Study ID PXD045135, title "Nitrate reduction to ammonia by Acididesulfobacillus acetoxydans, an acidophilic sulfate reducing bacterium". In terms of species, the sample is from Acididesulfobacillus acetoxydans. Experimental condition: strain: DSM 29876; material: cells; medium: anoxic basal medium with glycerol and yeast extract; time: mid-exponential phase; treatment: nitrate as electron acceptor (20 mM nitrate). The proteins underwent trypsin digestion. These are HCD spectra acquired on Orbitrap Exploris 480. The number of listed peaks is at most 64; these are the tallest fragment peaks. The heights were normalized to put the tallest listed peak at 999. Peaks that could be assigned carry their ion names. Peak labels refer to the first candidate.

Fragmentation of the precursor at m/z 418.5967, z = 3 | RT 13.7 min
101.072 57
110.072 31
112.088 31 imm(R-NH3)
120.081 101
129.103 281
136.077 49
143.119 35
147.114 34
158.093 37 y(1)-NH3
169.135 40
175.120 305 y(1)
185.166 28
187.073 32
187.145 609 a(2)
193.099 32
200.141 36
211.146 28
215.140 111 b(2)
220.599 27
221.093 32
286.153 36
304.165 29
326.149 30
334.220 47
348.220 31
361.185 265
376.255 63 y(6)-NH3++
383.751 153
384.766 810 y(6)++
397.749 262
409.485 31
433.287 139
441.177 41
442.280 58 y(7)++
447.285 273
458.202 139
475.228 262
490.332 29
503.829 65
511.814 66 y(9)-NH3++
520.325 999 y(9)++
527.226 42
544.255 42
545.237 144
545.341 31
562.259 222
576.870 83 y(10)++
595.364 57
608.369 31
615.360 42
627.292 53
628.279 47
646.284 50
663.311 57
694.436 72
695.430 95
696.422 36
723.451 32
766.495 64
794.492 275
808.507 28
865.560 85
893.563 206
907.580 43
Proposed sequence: TLGVDPVKLRR
Confidence: very high, 99%
Next best: none found
Elemental formula: C55H100N18O15 | Mass error: +5.3 ppm | Matched intensity: 42% | Protein match: DegT/DnrJ/EryC1/StrS aminotransferase family (DEACI_2050, A0A8S0W5I8) | Protein positions: 137-147 | Organism: Acididesulfobacillus acetoxydans
Likely co-fragmented peptide: AKERPLVVLTSNGER/4 at m/z 417.99, with b(2) 200.141 | y(2) 304.165 | y(3) 361.185 | y(4) 475.228 | y(5) 562.259 | y(6) 663.311 | b(7) 794.492 | b(8) 893.563